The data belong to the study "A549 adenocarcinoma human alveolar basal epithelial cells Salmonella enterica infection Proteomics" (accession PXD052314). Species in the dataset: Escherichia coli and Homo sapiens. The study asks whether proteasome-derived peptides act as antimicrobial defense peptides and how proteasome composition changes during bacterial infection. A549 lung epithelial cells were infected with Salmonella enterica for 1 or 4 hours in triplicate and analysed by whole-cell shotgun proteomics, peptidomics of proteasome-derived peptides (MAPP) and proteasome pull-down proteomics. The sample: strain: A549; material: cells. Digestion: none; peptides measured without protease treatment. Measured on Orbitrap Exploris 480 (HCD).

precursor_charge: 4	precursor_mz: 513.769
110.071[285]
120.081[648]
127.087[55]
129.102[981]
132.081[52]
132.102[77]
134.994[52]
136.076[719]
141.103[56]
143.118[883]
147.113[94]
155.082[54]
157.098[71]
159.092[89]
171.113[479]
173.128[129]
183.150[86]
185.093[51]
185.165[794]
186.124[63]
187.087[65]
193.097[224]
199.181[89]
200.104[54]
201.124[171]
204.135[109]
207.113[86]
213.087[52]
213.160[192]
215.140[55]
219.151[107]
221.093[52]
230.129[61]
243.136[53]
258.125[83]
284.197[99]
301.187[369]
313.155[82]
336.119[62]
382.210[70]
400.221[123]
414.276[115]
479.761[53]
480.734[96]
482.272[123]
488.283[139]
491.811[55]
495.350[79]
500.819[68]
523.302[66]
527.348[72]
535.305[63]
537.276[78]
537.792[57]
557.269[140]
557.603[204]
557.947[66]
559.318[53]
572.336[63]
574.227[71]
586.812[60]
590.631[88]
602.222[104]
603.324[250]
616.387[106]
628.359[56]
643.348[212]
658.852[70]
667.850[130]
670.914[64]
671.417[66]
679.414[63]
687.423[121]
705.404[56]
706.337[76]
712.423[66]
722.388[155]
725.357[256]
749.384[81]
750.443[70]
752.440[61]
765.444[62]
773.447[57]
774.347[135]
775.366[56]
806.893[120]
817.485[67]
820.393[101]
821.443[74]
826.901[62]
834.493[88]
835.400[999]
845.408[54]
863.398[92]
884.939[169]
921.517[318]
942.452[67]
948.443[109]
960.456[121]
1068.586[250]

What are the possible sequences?
1. AVLVGYDEHFSFAKLREA (99%)

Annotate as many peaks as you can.
mz,ion
110.071,immonium H
120.081,immonium F
129.102,internal VG-CO
136.076,immonium Y
143.118,a2
157.098,internal VG
171.113,b2
185.165,internal VL-CO
193.097,internal GY-CO
213.160,internal VL
221.093,internal GY
284.197,b3
336.119,internal GYD
488.283,y4
557.269,y14^3+
557.603,y14^3+ 13C
603.324,y10^2+
616.387,y5
658.852,y11-H2O^2+
667.850,y11^2+
687.423,y6
725.357,y12^2+
806.893,y13^2+
826.901,y14-NH3^2+
834.493,y7
835.400,y14^2+
884.939,y15^2+
921.517,y8
1068.586,y9